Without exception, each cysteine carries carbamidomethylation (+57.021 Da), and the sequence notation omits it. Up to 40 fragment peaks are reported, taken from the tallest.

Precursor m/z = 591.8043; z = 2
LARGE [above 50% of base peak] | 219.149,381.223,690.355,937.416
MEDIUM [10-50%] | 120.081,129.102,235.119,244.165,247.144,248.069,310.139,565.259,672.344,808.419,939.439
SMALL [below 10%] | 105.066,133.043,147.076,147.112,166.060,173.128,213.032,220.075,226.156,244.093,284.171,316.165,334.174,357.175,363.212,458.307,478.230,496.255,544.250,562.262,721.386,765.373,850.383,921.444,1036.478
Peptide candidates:
#1 SSSISSFKDPK, 0.90
Mods: none
Precursor error: +1.0 ppm
Peak labels: 120.081 F immonium, 244.165 y2+, 939.439 b9+, 808.419 y7+, 129.102 y1-H2O+, 244.093 b3-H2O+, 147.112 y1+, 478.230 int(SFKD), 496.255 y9-NH3++, 226.156 y2-H2O+, 721.386 y6+, 147.076 a2+, 357.175 b4-H2O+

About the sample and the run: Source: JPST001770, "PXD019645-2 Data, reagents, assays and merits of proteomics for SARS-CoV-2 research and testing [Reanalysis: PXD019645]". Proteins were subjected to digestion with trypsin. Mass spectrometer used: Orbitrap Fusion Lumos.